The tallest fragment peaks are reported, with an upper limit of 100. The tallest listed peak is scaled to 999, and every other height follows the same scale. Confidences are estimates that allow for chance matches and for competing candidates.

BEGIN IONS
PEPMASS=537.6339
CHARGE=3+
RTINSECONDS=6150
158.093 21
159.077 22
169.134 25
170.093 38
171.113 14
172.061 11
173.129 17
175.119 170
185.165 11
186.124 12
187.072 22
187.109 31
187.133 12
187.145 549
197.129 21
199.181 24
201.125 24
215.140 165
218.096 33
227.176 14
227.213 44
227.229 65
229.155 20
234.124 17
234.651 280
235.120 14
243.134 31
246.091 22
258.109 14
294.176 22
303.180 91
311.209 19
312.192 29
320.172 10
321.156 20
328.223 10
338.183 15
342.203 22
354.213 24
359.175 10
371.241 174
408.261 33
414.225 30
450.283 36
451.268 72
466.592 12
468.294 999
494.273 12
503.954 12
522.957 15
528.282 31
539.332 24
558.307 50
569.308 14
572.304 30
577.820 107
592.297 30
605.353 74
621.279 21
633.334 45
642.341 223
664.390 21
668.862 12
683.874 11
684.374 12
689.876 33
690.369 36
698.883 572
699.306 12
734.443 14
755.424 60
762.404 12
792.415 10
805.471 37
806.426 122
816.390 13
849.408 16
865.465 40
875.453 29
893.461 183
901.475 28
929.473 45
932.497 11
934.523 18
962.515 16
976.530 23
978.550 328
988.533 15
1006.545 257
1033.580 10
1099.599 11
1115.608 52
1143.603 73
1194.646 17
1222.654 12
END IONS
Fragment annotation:
- y1, 175.119
- y3, 371.241
- y3(2+), 186.124
- y4, 468.294
- y4(2+), 234.651
- y5, 605.353
- y5(2+), 303.180
- y7, 805.471
- y9(2+), 528.282
- y10(2+), 577.820
- y11(2+), 642.341
- y12(2+), 698.883
- y13(2+), 755.424
- y13(3+), 503.954
- b2, 215.140
- b3, 328.223
- b7, 806.426
- b8, 893.461
- b9, 1006.545
- b10, 1143.603
- b10(2+), 572.304
- y1-NH3, 158.093
- y3-NH3, 354.213
- y4-H2O, 450.283
- y4-NH3, 451.268
- y10-NH3(2+), 569.308
- y11-H2O(2+), 633.334
- y12-H2O(2+), 689.876
- y12-NH3(2+), 690.369
- b2-H2O, 197.129
- b8-H2O, 875.453
- b9-H2O, 988.533
- b11-H2O, 1222.654
- a2, 187.145
- a8, 865.465
- a9, 978.550
- a10, 1115.608
- int. SL-CO, 173.129
- int. LL-CO, 199.181
- int. SL, 201.125
- int. LL, 227.176
- int. HP, 235.120
- int. LE, 243.134
- int. SLH-H2O, 320.172
- int. SLH, 338.183
- int. LEV, 342.203
Possible identities:
* TLLEVLDSLHPPVR and a sodium ion in place of a proton (+21.982 Da), position not fixed by the fragments (confidence 0.90)
Species: Danio rerio

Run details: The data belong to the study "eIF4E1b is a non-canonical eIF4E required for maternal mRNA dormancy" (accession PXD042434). Organism of origin: Danio rerio. The peptides result from digestion with trypsin. Precursors were fragmented using HCD.